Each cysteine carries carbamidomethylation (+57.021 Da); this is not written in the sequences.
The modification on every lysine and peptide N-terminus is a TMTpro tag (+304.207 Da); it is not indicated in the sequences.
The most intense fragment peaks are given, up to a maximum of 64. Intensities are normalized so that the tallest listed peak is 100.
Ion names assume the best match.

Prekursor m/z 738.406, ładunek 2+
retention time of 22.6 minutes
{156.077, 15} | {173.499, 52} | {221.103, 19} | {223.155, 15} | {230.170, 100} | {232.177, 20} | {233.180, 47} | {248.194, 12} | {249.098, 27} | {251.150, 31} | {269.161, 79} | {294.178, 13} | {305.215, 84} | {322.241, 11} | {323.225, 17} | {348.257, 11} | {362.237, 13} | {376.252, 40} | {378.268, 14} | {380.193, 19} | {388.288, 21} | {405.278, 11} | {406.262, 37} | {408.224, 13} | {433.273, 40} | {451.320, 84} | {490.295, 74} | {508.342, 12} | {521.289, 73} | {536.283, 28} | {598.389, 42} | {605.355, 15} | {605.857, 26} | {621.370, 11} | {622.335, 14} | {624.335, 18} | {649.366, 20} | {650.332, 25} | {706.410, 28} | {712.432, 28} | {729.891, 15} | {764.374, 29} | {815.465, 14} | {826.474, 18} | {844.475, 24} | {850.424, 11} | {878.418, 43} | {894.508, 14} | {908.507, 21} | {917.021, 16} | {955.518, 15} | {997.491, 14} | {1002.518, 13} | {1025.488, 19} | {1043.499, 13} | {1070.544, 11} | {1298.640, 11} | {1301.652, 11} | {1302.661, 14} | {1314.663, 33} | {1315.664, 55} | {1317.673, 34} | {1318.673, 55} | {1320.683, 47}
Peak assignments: y1 = 451.320; y2 = 598.389; y3 = 712.432; y4 = 826.474; y5 = 955.518; y6 = 1070.544; b1 = 406.262; b2 = 521.289; b3 = 650.332; b4 = 764.374; b5 = 878.418; b6 = 1025.488; a1 = 378.268; a3 = 622.335; a5 = 850.424; a6 = 997.491; prec-NH3²⁺ = 729.891; tag ion = 305.215
Match: TDENNFK [0.99]
Mods: only the fixed ones
Formula: C52[13C]14H104N12[15N]4O21
Intensity explained: 32%
Backbone bonds with an ion: 6 of 6

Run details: The sample comes from Rattus norvegicus. Sample details: material: whole brain. Proteolysis was carried out with trypsin. Instrument = Orbitrap Fusion; fragmentation = HCD.